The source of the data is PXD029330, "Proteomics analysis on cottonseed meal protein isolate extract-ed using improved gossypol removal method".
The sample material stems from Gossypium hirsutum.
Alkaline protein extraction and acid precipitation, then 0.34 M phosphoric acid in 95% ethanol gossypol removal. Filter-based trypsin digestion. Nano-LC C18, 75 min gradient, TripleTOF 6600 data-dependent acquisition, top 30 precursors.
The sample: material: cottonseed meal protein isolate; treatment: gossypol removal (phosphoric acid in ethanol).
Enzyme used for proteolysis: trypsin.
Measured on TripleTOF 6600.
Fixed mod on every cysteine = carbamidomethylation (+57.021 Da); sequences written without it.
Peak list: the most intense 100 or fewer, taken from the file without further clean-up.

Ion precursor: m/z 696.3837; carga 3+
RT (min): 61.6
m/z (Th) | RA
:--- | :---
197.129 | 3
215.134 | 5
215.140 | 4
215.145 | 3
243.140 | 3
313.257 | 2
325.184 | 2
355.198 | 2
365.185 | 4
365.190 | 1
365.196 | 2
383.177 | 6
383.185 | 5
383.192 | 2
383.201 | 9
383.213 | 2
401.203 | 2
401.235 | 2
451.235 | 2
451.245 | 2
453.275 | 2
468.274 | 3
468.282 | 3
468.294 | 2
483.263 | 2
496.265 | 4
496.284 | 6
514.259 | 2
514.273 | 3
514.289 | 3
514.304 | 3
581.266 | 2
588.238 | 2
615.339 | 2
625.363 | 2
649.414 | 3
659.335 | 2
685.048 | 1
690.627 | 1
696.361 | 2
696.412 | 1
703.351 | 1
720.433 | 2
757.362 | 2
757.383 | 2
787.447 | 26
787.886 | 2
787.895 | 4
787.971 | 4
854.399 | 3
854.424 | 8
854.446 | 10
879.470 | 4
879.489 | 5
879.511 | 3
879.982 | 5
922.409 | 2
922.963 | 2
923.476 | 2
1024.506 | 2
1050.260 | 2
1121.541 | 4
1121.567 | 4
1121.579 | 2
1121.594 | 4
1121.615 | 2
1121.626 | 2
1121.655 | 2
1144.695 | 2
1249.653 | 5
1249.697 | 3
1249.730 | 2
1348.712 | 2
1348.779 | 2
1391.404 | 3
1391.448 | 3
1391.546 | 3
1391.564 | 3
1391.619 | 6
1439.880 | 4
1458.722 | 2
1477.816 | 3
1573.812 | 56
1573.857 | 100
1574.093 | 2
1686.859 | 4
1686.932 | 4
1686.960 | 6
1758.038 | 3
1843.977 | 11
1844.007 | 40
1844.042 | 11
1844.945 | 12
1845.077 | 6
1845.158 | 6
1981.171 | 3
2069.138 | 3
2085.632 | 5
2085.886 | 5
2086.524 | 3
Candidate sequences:
* ELSAIPQVKPVAPFGVCFK (prob. 0.90)
PTMs: only the fixed ones
Formula: C98H155N23O25S
Error: +0.4 ppm
Backbone bonds with an ion: 8 of 18
Protein match: Gamma conglutin 1 (LOC107894474, A0A1U8IAU3)
Location: 305-323
Measured neutral mass: 2086.129 Da
Order taken from the database: E1-S3, P6-V8, P10-A12, G15-K19
Matched peaks: 215.140 -> a2, 383.192 -> b4-H2O, 401.203 -> b4, 496.284 -> b5-H2O, 514.289 -> b5, 757.362 -> y6, 787.447 -> y14++, 854.424 -> y7, 879.489 -> y16++, 1121.579 -> y10, 1144.695 -> b11-H2O, 1249.697 -> y11, 1477.816 -> b14, 1573.857 -> y14, 1686.932 -> y15